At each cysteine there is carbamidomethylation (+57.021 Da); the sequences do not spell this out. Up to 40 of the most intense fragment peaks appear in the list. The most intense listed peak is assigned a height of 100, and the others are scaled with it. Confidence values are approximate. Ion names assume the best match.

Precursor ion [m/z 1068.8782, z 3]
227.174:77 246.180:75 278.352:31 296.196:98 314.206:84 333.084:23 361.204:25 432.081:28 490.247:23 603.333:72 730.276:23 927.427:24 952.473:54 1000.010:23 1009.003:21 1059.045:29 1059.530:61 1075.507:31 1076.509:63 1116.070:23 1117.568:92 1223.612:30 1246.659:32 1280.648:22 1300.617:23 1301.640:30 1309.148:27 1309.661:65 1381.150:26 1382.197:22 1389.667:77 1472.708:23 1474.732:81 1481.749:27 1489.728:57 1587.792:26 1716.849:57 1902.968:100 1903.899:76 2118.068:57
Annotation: none made
Putative peptide: unknown
Measured neutral mass: 3203.613 Da

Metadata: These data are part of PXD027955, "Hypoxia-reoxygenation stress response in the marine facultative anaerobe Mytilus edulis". organism=Mytilus edulis. Conditions of this sample: material: digestive gland mitochondria; extract: phosphoprotein enrichment; treatment: hypoxia-reoxygenation (10 min anoxia, 15 min reoxygenation). The proteins had been digested by trypsin. Spectra were acquired on Q Exactive.